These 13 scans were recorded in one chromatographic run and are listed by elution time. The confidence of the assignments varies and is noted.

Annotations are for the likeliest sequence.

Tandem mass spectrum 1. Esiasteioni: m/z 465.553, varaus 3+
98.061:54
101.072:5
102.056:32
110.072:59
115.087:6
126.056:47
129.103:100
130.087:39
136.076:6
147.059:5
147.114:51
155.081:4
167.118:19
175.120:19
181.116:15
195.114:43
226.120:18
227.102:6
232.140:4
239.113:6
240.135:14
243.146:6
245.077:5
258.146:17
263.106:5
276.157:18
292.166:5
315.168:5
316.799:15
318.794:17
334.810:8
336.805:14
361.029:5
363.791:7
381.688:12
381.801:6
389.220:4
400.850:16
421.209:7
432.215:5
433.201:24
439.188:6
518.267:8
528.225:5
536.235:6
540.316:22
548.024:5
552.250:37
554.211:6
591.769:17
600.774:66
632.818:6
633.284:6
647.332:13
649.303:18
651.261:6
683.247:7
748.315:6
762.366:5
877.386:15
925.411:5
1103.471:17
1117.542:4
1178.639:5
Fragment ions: 102.056: imm E | 129.103: y1-H2O | 130.087: y1-NH3 | 147.114: y1 | 167.118: a2 | 195.114: b2 | 227.102: internal PE | 243.146: internal NK | 245.077: internal ED | 258.146: y2-H2O | 276.157: y2 | 292.166: b3 | 315.168: y5-H2O++ | 381.688: y6++ | 389.220: b4 | 400.850: y10+++ | 421.209: internal PPPE | 433.201: y11+++ | 518.267: b5 | 536.235: internal PPPED | 552.250: y9++ | 554.211: internal PPEDD | 591.769: y10-H2O++ | 600.774: y10++ | 633.284: b6 | 647.332: y5 | 649.303: y11++ | 651.261: internal PPPEDD | 748.315: b7 | 762.366: y6 | 877.386: y7 | 1103.471: y9
Best match: PPPPEDDENKEK
Conf.: 99%
Matched intensity: 61%
Bond coverage: 9 of 11
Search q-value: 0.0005

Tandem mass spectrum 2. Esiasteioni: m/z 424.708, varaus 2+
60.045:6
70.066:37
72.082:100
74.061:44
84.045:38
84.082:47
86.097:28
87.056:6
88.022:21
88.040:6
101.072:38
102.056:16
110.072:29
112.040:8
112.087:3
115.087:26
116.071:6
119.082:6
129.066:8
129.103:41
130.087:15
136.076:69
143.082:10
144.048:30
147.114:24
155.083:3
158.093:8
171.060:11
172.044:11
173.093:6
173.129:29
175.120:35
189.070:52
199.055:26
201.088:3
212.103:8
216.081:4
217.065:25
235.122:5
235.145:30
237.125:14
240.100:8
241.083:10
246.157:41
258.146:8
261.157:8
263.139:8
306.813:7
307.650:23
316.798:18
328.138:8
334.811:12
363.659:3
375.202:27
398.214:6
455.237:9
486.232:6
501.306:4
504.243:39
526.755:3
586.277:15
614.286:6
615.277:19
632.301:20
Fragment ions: 72.082: imm V | 84.082: imm K-NH3 | 110.072: imm H | 129.103: y1-H2O | 130.087: y1-NH3 | 136.076: imm Y | 147.114: y1 | 235.145: a2 | 261.157: y3 | 263.139: b2 | 398.214: y4 | 455.237: y5 | 586.277: y6
Best match: VYMGHGGK
Conf.: 75%
Also possible: anything else - 25%

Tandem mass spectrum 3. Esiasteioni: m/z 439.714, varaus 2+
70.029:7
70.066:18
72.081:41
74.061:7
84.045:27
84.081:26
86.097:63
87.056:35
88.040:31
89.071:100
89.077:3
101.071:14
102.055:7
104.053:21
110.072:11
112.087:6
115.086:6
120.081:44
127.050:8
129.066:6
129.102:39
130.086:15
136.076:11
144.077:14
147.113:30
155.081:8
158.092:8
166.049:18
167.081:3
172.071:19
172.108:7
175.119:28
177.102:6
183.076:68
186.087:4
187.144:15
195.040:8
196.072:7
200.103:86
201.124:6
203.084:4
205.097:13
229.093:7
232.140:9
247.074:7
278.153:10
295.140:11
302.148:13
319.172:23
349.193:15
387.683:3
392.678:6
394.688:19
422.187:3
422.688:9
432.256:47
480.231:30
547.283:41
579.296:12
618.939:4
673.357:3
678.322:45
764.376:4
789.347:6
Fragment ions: 72.081: imm V | 84.081: imm K-NH3 | 87.056: a1 | 104.053: imm M | 129.102: y1-H2O | 130.086: y1-NH3 | 144.077: a2 | 147.113: y1 | 172.071: b2 | 186.087: internal GGA | 229.093: b3 | 278.153: y2 | 349.193: y3 | 480.231: y4 | 579.296: y5 | 764.376: y8
Best match: NGGAVMAMK
Conf.: 98%
Matched intensity: 26%
Bond coverage: 8 of 8
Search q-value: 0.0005
Apparently also in the isolation window: AQMDLSGR, charge 2, m/z 439.21; its peaks: 175.119: y1 | 200.103: b2 | 232.140: y2 | 319.172: y3 | 432.256: y4 | 547.283: y5 | 678.322: y6

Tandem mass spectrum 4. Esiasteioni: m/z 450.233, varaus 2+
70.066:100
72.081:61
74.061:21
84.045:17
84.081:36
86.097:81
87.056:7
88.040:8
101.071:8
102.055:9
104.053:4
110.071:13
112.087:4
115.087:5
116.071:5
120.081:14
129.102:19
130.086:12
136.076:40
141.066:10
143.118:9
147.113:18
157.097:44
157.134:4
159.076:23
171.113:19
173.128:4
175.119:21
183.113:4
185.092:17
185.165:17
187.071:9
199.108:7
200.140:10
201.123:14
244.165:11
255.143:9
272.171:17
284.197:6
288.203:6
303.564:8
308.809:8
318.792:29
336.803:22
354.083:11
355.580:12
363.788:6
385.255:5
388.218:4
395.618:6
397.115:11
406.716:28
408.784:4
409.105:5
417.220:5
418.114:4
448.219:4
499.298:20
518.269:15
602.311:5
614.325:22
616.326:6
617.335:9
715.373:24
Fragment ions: 70.066: imm P | 74.061: imm T | 86.097: imm L/I | 87.056: imm N | 88.040: imm D | 112.087: imm R-NH3 | 157.097: a2 | 175.119: y1 | 185.092: b2 | 255.143: y2-NH3 | 272.171: y2 | 385.255: y3 | 406.716: y7++ | 499.298: y4 | 614.325: y5 | 715.373: y6
Best match: SPTDNLPR
Conf.: 99%
Matched intensity: 42%
Bond coverage: 7 of 7
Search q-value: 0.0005

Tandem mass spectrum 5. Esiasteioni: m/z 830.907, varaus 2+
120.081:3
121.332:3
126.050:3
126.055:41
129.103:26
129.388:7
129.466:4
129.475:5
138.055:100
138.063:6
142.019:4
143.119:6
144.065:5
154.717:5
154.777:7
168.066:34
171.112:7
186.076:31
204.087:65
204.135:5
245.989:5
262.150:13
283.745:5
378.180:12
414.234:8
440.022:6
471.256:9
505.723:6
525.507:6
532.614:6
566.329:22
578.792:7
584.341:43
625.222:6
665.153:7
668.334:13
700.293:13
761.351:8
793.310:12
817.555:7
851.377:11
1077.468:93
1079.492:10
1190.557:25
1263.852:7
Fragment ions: 129.103: y1-H2O | 143.119: a2 | 171.112: b2 | 204.135: y2 | 378.180: y3 | 414.234: internal GDKL | 471.256: b5 | 566.329: b6-H2O | 584.341: b6 | 700.293: internal PEC(+71.04)EAV | 851.377: y7 | 1077.468: y9 | 1190.557: y10
Best match: AVGDKLPEC(+71.04)EAVC(+71.04)GK
Conf.: 90%
Matched intensity: 39%
Bond coverage: 6 of 14
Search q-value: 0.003

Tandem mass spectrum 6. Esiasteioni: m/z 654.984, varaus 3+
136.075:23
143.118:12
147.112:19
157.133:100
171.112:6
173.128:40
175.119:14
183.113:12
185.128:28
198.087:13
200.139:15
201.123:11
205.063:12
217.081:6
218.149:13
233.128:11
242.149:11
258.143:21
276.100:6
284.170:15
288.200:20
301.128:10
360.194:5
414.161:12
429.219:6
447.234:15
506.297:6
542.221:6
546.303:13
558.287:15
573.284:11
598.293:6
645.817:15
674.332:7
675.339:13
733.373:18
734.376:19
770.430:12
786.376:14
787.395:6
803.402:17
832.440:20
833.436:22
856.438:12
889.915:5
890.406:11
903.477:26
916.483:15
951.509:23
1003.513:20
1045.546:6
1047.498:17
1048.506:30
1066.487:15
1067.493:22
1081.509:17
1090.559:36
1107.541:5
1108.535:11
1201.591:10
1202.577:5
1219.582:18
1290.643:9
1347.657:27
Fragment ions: 136.075: imm Y | 143.118: internal IG-CO | 147.112: y1 | 157.133: a2 | 171.112: internal IG | 173.128: internal SL-CO | 183.113: internal SL-H2O | 185.128: b2 | 201.123: internal SL | 217.081: internal SE | 242.149: b3 | 258.143: internal IGS | 284.170: y2 | 301.128: internal YH | 447.234: y3 | 546.303: y4 | 598.293: b7-H2O | 645.817: y11++ | 674.332: y12++ | 675.339: y5 | 786.376: y6-NH3 | 803.402: y6 | 889.915: y17++ | 916.483: y7 | 1003.513: y8 | 1090.559: y9 | 1201.591: y10-H2O | 1202.577: y10-NH3 | 1219.582: y10 | 1290.643: y11 | 1347.657: y12
Best match: AIGSASEGAQ(+0.98)SSLQEVYHK
Conf.: 98%
Matched intensity: 55%
Bond coverage: 14 of 18
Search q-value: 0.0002

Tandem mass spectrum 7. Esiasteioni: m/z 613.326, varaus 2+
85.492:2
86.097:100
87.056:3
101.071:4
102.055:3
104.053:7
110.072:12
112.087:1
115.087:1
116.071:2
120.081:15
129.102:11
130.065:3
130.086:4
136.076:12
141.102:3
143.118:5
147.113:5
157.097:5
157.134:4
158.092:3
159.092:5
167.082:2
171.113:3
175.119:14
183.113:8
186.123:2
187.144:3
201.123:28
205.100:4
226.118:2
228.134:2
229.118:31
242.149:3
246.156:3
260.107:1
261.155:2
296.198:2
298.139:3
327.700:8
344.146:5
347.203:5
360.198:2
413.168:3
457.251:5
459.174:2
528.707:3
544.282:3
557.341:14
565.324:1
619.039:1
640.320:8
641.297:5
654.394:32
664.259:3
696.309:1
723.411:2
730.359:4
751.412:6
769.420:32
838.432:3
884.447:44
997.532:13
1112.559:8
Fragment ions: 86.097: imm L/I | 112.087: imm R-NH3 | 158.092: y1-NH3 | 175.119: y1 | 201.123: a2 | 229.118: b2 | 246.156: y2 | 327.700: y6++ | 344.146: internal DID | 347.203: y3 | 459.174: internal DIDS(+27.99) | 557.341: y5 | 654.394: y6 | 751.412: y7-H2O | 769.420: y7 | 884.447: y8 | 997.532: y9 | 1112.559: y10
Best match: LDIDS(+27.99)PPITAR
Conf.: 90%
Matched intensity: 65%
Bond coverage: 9 of 10
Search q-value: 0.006

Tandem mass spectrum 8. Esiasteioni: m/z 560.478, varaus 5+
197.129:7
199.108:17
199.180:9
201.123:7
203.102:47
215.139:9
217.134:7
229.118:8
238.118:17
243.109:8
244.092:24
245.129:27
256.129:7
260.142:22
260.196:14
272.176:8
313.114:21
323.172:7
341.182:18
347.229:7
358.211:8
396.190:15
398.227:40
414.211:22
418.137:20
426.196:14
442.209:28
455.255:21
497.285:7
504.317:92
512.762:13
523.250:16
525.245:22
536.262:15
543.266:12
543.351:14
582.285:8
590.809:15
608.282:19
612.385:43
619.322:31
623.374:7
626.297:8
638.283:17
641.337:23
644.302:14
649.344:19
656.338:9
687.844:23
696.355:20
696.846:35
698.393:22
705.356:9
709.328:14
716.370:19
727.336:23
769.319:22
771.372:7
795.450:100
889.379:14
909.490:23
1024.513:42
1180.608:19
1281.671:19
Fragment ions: 197.129: internal TL-H2O | 199.108: internal TP | 201.123: internal LD-CO | 203.102: b2 | 215.139: internal TL | 217.134: internal PF-CO | 229.118: internal LD | 238.118: internal PTG-H2O | 244.092: internal DQ | 245.129: internal PF | 256.129: internal PTG | 260.196: y2 | 358.211: internal PFI | 398.227: y7++ | 418.137: internal DQC(+71.04) | 426.196: internal VDNP | 442.209: internal PTGW | 455.255: y8++ | 504.317: y4 | 512.762: y9++ | 536.262: internal PGHPF | 590.809: y11++ | 626.297: b6-H2O | 641.337: y12++ | 644.302: b6 | 649.344: internal PGHPFI | 656.338: internal PTGWTL | 696.355: y13-H2O++ | 696.846: y13-NH3++ | 698.393: y6 | 705.356: y13++ | 727.336: b7-H2O | 795.450: y7 | 909.490: y8 | 1024.513: y9 | 1180.608: y11
Best match: TTPTGWTLDQC(+71.04)IQTGVDNPGHPFIK as its M+1 isotope
Conf.: 90%
Matched intensity: 65%
Bond coverage: 11 of 24
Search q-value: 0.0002

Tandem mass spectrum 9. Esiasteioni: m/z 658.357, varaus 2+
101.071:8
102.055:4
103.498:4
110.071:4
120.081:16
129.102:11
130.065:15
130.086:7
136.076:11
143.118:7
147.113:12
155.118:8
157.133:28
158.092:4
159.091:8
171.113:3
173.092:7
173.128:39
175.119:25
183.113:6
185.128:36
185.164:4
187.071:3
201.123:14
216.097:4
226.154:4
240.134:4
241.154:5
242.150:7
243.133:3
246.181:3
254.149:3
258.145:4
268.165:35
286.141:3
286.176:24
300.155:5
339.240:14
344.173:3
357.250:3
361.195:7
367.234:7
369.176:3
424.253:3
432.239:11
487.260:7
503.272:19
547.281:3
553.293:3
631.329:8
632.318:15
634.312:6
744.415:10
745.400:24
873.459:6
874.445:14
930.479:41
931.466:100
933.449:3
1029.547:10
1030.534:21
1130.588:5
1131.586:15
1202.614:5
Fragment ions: 102.055: imm E | 157.133: a2 | 158.092: y1-NH3 | 159.091: imm W | 173.092: internal AT | 173.128: internal TV-CO | 175.119: y1 | 183.113: internal TV-H2O | 185.128: b2 | 187.071: internal GE | 201.123: internal TV | 240.134: internal TVG-H2O | 243.133: internal EL | 258.145: internal TVG | 268.165: b3-H2O | 286.141: internal VGE | 286.176: b3 | 300.155: internal GEL | 344.173: y2-NH3 | 361.195: y2 | 367.234: b4-H2O | 424.253: b5-H2O | 432.239: y3 | 503.272: y4 | 553.293: b6-H2O | 632.318: y5 | 745.400: y6 | 874.445: y7 | 931.466: y8 | 1030.534: y9 | 1131.586: y10 | 1202.614: y11
Best match: LATVGELQ(+0.98)AAWR
Conf.: 98%
Matched intensity: 66%
Bond coverage: 11 of 11
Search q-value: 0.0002

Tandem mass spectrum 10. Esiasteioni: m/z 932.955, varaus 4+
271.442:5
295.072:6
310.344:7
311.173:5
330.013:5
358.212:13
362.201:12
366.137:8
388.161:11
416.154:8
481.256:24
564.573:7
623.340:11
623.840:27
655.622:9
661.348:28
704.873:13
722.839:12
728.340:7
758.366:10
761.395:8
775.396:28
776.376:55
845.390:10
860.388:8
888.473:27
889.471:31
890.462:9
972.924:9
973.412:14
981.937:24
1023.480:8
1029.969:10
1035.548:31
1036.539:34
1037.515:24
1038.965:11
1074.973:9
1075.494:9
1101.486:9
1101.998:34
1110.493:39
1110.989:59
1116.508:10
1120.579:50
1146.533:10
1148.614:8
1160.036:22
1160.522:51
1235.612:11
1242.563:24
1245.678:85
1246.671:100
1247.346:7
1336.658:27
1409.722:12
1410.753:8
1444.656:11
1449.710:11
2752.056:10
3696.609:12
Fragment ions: 358.212: internal PIF | 362.201: y3 | 481.256: b4 | 623.340: y11++ | 623.840: y11++ iso1 | 661.348: y6 | 704.873: y12++ | 722.839: b12++ | 758.366: y7-NH3 | 775.396: y7 | 888.473: y8 | 889.471: y8 iso1 | 973.412: b17-H2O++ | 1035.548: y9 | 1038.965: b18++ | 1110.989: b20++ | 1160.522: b21++ | 1245.678: y11 | 1246.671: y11 iso1
Best match: VFPHPQDC(+71.04)AQHLMN(+0.98)GDTLSGVYPIFLNGELSQK as its M+1 isotope
Conf.: 75%
Also possible: VFPHPQDC(+71.04)AQHLMNGDTLSGVYPIFLNGELSQK as its M+2 isotope - 10%; anything else - 15%
The extra dalton could be deamidation or an isotope peak.

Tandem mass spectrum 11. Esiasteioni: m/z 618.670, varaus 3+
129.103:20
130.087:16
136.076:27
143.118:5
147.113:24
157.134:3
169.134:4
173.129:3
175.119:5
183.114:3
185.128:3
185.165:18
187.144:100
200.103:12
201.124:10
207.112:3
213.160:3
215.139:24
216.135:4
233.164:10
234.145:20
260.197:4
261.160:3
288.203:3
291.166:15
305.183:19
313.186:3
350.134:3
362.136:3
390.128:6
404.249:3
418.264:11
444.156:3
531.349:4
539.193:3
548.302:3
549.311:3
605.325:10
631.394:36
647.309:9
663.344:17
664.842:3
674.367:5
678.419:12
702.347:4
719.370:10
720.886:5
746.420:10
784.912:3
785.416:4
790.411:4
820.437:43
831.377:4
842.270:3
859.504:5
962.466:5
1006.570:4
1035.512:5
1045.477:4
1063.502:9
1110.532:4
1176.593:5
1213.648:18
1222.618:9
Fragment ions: 129.103: y1-H2O | 130.087: y1-NH3 | 147.113: y1 | 157.134: internal LA-CO | 185.128: internal LA | 187.144: a2 | 200.103: internal AQ | 201.124: y4-NH3++ | 215.139: b2 | 216.135: y2-H2O | 233.164: internal LF-CO | 234.145: y2 | 261.160: internal LF | 305.183: y3 | 313.186: internal LAQ | 418.264: y4 | 531.349: y5 | 678.419: y6 | 720.886: y13++ | 784.912: y14++ | 785.416: y14++ iso1 | 820.437: y15++ | 1035.512: a10 | 1063.502: b10 | 1176.593: b11 | 1213.648: y11
Best match: TLAQLNPESSLFIIASK + a sodium ion in place of a proton (+21.982 Da) (site open)
Conf.: 90%

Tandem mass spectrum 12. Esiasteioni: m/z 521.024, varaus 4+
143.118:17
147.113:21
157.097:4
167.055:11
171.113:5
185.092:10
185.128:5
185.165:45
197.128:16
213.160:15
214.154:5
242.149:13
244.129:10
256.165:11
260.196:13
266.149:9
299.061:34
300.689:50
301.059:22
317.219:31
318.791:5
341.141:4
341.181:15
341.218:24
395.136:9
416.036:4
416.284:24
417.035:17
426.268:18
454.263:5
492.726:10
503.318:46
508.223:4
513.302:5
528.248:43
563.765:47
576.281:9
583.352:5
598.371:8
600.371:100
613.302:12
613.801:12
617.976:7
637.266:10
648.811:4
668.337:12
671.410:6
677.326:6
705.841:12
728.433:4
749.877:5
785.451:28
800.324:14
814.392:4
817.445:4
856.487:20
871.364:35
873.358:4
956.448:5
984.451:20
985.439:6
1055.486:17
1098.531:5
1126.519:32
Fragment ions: nothing assigned
Best match: no peptide assigned

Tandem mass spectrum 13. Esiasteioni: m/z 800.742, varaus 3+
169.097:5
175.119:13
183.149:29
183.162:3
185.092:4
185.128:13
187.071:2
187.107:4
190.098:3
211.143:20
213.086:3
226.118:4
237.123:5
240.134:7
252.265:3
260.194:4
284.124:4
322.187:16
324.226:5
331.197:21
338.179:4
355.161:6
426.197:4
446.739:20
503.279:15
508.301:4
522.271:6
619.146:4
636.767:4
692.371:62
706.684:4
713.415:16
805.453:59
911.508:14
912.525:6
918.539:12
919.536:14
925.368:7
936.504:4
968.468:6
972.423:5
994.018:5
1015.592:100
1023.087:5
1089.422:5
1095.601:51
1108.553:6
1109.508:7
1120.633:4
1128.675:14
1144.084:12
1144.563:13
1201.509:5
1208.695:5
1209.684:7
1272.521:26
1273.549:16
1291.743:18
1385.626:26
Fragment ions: 175.119: y1 | 183.149: internal LP-CO | 185.128: b2 | 211.143: internal LP | 226.118: y3++ | 322.187: y2 | 324.226: internal LPI | 338.179: y6-NH3++ | 508.301: y9++ | 522.271: y4 | 692.371: y6 | 805.453: y7 | 918.539: y8 | 919.536: y8 iso1 | 936.504: y16++ | 994.018: y17++ | 1015.592: y9 | 1108.553: y19++ | 1128.675: y10 | 1144.084: y20++ | 1291.743: y11 | 1385.626: b12
Best match: IANDN(+0.98)SLNHEYLPILGLAEFR
Conf.: 85%
Also possible: IAN(+0.98)DNSLNHEYLPILGLAEFR - 5%; IANDNSLN(+0.98)HEYLPILGLAEFR - 5%
These differ only in where the modification sits.
Matched intensity: 58%
Bond coverage: 14 of 20
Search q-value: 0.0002

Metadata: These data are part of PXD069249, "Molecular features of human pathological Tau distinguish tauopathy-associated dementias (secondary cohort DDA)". The biological material was derived from Homo sapiens. Sample details: material: brain tissue, Brodmann area 39; extract: sarkosyl-insoluble fraction; clinical group: progressive supranuclear palsy. Digestion was done with trypsin. For these measurements the instrument was Q Exactive HF and fragmentation was done by HCD.